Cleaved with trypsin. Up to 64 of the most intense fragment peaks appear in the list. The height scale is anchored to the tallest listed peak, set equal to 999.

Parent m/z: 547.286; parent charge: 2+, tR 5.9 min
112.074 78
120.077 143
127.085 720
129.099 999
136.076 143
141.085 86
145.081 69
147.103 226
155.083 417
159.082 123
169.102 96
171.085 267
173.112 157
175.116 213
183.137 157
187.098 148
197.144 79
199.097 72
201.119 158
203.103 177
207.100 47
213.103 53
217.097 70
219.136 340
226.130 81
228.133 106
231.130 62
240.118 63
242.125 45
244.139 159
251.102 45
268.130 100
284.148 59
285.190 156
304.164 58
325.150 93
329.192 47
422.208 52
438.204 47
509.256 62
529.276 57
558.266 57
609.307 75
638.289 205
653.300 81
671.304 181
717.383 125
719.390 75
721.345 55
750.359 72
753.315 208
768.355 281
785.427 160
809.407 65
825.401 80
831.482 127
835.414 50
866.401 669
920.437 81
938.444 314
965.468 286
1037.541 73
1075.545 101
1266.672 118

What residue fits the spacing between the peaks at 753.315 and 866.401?
It works out to 113.086, which fits leucine or isoleucine (L/I) (residue mass 113.084).

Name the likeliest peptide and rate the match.
KVLDENYGR
Match confidence: almost certain

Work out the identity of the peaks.
866.401 -> y7+, 965.468 -> y8+, 175.116 -> y1+, 753.315 -> y6+, 638.289 -> y5+, 136.076 -> imm. Y

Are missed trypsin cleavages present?
1, namely after K1.